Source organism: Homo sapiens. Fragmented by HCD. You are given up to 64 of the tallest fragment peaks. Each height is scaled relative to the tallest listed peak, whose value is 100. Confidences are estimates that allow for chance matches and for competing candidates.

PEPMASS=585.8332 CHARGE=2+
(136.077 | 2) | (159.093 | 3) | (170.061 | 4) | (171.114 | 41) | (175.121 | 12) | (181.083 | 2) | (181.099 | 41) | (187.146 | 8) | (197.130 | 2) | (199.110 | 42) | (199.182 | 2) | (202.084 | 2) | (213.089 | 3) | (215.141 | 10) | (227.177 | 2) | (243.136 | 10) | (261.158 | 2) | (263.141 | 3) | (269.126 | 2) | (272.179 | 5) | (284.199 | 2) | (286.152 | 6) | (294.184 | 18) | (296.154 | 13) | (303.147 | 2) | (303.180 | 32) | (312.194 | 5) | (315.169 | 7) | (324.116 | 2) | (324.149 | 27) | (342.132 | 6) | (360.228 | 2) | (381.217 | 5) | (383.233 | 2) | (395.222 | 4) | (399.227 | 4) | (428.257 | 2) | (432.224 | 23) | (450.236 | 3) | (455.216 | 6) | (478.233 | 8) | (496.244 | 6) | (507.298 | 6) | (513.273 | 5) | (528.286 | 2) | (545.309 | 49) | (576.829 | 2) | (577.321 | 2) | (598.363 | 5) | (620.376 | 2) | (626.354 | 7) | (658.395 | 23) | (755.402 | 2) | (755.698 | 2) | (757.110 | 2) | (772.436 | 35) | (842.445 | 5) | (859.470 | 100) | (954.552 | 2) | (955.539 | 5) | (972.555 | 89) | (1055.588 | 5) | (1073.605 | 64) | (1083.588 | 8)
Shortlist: {"PTLSNIIEQR": "secure"}
Formula: C50H87N15O17 | Cleavages seen: 9 of 9 | Residues whose order the peaks leave open: none
Ions assigned: a2 = 171.114, y1 = 175.121, b2-H2O = 181.099, internal-TL-CO = 187.146, internal-TL-H2O = 197.130, b2 = 199.110, internal-II-CO = 199.182, internal-SN = 202.084, internal-TL = 215.141, internal-II = 227.177, internal-IE = 243.136, a3 = 284.199, y2-NH3 = 286.152, b3-H2O = 294.184, y2 = 303.180, b3 = 312.194, internal-LSN = 315.169, b4-H2O = 381.217, b4 = 399.227, internal-LSNI = 428.257, y3 = 432.224, b5-NH3 = 496.244, b5 = 513.273, y4-NH3 = 528.286, y4 = 545.309, parent-H2O 2+ = 576.829, parent-NH3 2+ = 577.321, a6 = 598.363, b6 = 626.354, y5 = 658.395, y6 = 772.436, y7-NH3 = 842.445, y7 = 859.470, y8-H2O = 954.552, y8 = 972.555, y9-H2O = 1055.588, y9 = 1073.605